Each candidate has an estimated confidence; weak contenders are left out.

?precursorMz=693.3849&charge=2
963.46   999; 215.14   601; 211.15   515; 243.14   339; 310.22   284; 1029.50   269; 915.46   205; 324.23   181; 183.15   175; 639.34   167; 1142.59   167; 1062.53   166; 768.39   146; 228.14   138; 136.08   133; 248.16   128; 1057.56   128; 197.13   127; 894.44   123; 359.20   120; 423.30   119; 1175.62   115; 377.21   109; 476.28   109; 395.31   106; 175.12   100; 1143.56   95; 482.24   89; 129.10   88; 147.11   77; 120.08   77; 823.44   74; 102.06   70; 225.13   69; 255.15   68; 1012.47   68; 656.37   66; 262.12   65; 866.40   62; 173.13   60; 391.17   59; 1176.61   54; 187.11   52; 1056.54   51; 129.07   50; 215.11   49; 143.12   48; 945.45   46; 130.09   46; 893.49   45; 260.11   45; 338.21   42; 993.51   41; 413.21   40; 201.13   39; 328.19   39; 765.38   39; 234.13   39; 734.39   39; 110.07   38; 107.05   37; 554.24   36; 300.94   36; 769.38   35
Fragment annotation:
y1 +R	175.12
y8	963.46
y8^2	482.24
y9 +V	1062.53
y10 +I	1175.62
b2 +IP	211.15
b3 +I	324.23
b4 +V	423.30
y8-18	945.45
a2	183.15
a4	395.31
internal-PIV	310.22
internal-FQD	391.17
immonium E	102.06
immonium F	120.08
What it could be: {"IPIVPTAEFQDR": 0.85}
Elemental formula: C63H100N16O19
Theoretical neutral mass: 1384.7351 Da
Share of listed intensity explained: 40%
Measured neutral mass: 1384.755 Da

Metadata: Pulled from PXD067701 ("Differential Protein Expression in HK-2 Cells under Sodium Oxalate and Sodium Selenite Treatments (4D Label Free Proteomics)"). Origin (species): Homo sapiens. Sample conditions: strain: HK-2; material: cells; treatment: sodium oxalate. The peptides come from proteins digested with trypsin. Precursors were fragmented using HCD; instrument: Q Exactive.